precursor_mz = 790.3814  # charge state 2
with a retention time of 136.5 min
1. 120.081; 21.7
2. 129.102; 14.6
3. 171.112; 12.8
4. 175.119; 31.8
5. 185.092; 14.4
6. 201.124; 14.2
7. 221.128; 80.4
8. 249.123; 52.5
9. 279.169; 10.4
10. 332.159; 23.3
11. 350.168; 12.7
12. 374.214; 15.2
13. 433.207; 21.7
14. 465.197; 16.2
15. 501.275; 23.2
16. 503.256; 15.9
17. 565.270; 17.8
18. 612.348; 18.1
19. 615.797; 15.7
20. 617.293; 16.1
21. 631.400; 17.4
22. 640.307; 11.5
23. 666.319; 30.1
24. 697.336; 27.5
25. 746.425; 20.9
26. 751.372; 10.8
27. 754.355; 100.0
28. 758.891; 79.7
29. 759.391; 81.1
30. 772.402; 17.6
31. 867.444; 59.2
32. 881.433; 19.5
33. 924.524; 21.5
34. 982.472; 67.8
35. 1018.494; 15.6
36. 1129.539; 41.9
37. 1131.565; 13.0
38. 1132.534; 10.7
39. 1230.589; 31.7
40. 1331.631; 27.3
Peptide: TFTTFDLGGHEQAR, 99%
Elemental formula: C69H102N20O23
Calculated monoisotopic mass: 1578.7427 Da
Explained intensity: 64%
Cleavages seen: 11 of 13
Species: Homo sapiens
Order not fixed by the main ion series: T1-F2, Q12-A13
Ions assigned:
1. 120.081; 21.7 Imm-F
2. 129.102; 14.6 ?
3. 171.112; 12.8 int. LG
4. 175.119; 31.8 y1+
5. 185.092; 14.4 ?
6. 201.124; 14.2 ?
7. 221.128; 80.4 a2+
8. 249.123; 52.5 b2+
9. 279.169; 10.4 ?
10. 332.159; 23.3 b3-H2O+
11. 350.168; 12.7 b3+
12. 374.214; 15.2 y3+
13. 433.207; 21.7 b4-H2O+
14. 465.197; 16.2 int. TTFD
15. 501.275; 23.2 ?
16. 503.256; 15.9 y4+
17. 565.270; 17.8 y10++
18. 612.348; 18.1 ?
19. 615.797; 15.7 y11++
20. 617.293; 16.1 ?
21. 631.400; 17.4 ?
22. 640.307; 11.5 y5+
23. 666.319; 30.1 y12++
24. 697.336; 27.5 y6+
25. 746.425; 20.9 ?
26. 751.372; 10.8 ?
27. 754.355; 100.0 y7+
28. 758.891; 79.7 ?
29. 759.391; 81.1 ?
30. 772.402; 17.6 ?
31. 867.444; 59.2 y8+
32. 881.433; 19.5 ?
33. 924.524; 21.5 ?
34. 982.472; 67.8 y9+
35. 1018.494; 15.6 ?
36. 1129.539; 41.9 y10+
37. 1131.565; 13.0 ?
38. 1132.534; 10.7 ?
39. 1230.589; 31.7 y11+
40. 1331.631; 27.3 y12+

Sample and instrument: Taxonomy: Homo sapiens. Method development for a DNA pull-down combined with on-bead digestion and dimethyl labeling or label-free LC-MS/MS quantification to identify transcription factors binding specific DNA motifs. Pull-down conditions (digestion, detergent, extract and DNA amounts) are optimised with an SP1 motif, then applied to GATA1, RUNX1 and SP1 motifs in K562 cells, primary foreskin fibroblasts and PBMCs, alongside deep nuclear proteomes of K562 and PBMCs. Sample conditions: material: peripheral blood mononuclear cell nuclear extract; treatment: none (nuclear proteome); extract: nuclear extract, FASP digest; method: label-free, SAX fractionation; fraction: SAX pH 11. Frag. method: HCD.